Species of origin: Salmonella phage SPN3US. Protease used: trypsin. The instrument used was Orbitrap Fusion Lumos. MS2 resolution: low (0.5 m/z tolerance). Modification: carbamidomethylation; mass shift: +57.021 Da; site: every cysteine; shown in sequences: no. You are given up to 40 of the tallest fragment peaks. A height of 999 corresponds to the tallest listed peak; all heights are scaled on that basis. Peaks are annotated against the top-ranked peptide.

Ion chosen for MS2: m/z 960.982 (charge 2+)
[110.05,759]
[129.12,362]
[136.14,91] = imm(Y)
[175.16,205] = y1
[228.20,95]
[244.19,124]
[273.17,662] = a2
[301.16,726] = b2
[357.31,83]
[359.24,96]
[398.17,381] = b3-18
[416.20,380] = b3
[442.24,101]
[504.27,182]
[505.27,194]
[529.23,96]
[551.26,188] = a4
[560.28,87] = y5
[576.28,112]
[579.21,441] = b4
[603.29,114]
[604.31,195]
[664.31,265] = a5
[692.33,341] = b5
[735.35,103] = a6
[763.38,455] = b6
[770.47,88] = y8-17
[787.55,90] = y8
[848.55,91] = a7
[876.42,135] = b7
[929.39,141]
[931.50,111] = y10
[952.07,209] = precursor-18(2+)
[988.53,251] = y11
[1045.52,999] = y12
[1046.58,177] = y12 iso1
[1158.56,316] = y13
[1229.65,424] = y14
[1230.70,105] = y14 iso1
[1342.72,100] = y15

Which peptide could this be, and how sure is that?
HYDYIAIGGGSGGIASINR
Confidence in the match: confident

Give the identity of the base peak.
The peak at m/z 1045.52 is assigned to y12, which represents the last 12 residues (GGGSGGIASINR), charge 1+.

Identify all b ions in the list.
b2, b3, b4, b5, b6 and b7.

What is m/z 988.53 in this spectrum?
The peak at m/z 988.53 comes from y11, that is, the last 11 residues (GGSGGIASINR), charge 1+.